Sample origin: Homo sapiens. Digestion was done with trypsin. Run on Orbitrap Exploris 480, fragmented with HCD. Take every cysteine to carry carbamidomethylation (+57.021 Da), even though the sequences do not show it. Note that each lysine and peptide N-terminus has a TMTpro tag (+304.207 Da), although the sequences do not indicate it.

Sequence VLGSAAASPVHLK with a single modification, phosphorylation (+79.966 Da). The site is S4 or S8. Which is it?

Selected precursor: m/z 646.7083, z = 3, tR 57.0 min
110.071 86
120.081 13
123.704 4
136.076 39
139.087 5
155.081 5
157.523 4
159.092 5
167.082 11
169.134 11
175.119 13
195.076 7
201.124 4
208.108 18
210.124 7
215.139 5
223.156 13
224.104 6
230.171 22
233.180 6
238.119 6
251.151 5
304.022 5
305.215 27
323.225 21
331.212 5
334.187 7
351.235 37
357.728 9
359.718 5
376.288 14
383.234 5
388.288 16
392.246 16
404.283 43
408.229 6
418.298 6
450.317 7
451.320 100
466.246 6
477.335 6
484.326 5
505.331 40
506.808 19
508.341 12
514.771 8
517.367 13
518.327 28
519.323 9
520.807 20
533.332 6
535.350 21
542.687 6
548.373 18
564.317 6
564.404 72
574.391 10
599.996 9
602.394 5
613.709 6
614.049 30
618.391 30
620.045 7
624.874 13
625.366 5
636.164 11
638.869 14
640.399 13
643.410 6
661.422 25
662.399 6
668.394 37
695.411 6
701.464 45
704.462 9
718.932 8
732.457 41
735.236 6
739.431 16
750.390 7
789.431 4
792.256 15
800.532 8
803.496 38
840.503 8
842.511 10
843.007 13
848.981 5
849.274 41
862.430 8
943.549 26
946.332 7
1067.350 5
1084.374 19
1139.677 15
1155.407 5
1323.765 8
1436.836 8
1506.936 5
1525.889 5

So it is S8: VLGSAAAS[Phospho]PVHLK. A fit to b4 at 661.422, b5 at 732.457 and b6 at 803.496 is obtained with S8 and not with S4.

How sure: very strong
Peak annotations:
mz,ion
451.320,y1
564.404,y2
701.464,y3
351.235,y3^2+
800.532,y4
404.283,b1
517.367,b2
574.391,b3
661.422,b4
732.457,b5
803.496,b6
519.323,y7-98^2+
1323.765,y11-98
718.932,y12-98^2+
643.410,b4-18
943.549,b8-98
1139.677,b10-98
638.869,b11-98^2+
695.411,b12-98^2+
376.288,a1
704.462,a5
614.049,p-98^3+
223.156,int(HL-28)
251.151,int(HL)
334.187,int(PVH)
110.071,Imm-H
305.215,cleaved tag